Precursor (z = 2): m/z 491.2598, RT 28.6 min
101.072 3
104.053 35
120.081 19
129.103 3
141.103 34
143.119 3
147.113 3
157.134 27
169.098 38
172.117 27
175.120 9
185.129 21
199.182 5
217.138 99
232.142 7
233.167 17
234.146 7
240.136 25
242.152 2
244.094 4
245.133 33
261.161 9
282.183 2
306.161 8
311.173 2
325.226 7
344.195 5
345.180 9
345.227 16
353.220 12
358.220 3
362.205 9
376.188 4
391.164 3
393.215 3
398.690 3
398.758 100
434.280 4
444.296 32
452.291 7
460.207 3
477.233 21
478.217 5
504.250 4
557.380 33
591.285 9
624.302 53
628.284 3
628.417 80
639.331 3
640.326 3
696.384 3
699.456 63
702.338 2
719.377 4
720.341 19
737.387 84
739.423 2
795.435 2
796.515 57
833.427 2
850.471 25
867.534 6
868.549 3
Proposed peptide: MLLFDQSK (high)
Theoretical neutral mass: 980.5001 Da | Mass error: +5.0 ppm | Share of listed intensity explained: 37% | Cleavages seen: 7 of 7 | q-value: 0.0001 | Measured neutral mass: 980.505 Da | Order not fixed by the main ion series: none
Fragment matches:
  217.138 a2
  737.387 y6
  624.302 y5
  104.053 M immonium
  245.133 b2
  850.471 y7
  477.233 y4
  120.081 F immonium
  362.205 y3
  345.180 y3-NH3
  234.146 y2
  344.195 y3-H2O
  376.188 int(LFD)
  504.250 int(LFDQ)
  719.377 y6-H2O
  129.103 y1-H2O
  147.113 y1
  358.220 b3
  391.164 int(FDQ)
  101.072 Q immonium
  460.207 y4-NH3
Apparently also in the isolation window: IAPAALVLGR (2+), giving y1 175.120, b2 185.129, y2 232.142, b3 282.183, y3 345.227, b4 353.220, y4 444.296, y5 557.380, y6 628.417, y7 699.456

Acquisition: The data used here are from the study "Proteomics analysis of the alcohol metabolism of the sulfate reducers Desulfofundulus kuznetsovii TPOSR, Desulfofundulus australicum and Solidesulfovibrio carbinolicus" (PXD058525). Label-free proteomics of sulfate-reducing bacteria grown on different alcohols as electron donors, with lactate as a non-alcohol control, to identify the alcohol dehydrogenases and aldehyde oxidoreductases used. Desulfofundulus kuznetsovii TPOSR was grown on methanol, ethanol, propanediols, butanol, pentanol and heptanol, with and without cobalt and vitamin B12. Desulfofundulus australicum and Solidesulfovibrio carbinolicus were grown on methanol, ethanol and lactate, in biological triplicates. Recorded for this sample: material: cells; genotype: wild type; treatment: electron donor: methanol; dose: 20 mM; medium: sulfate basal medium with cobalt and vitamin B12; time: mid-exponential phase. The proteins had been digested by trypsin. Spectra were recorded on Orbitrap Exploris 480 using HCD fragmentation.